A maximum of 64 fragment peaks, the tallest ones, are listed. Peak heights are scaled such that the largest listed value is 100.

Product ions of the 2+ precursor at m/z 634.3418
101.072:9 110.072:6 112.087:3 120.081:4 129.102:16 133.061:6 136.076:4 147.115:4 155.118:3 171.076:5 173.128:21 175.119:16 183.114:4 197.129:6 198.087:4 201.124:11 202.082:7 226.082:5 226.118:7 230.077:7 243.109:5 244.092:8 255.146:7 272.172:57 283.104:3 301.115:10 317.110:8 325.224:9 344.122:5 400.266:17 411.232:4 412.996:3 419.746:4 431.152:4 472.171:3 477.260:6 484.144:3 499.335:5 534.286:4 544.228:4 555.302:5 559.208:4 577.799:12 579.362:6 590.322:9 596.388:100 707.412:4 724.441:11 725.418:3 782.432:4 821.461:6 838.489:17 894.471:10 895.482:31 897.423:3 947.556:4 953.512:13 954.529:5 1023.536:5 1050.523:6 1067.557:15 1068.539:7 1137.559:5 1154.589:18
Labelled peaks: 101.072 Q immonium, 112.087 R-17 immonium, 173.128 a2, 175.119 y1, 183.114 b2-18, 197.129 int(PV), 201.124 b2, 202.082 int(SN), 226.118 int(QP), 230.077 int(ND), 243.109 int(NQ), 255.146 y2-17, 272.172 y2, 317.110 int(SND), 325.224 int(PVK), 344.122 int(NDN), 400.266 y3, 411.232 y7-17^2+, 419.746 y7^2+, 431.152 int(SNDN), 477.260 y8^2+, 499.335 y4, 534.286 y9^2+, 544.228 b5, 577.799 y10^2+, 579.362 y5-17, 596.388 y5, 707.412 y6-17, 724.441 y6, 821.461 y7-17, 838.489 y7, 953.512 y8, 1050.523 y9-17, 1067.557 y9, 1137.559 y10-17, 1154.589 y10
First choice: ISNDNQPVKPR
P(correct): 99%
PTMs: none; Chemical formula: C53H90N18O18; Precursor mass error: +0.8 ppm; Share of listed intensity explained: 71%; Bond coverage: 10 of 10; Order taken from the database: none

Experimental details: The enzyme used for digestion was trypsin. Spectra were recorded on Q Exactive using HCD fragmentation.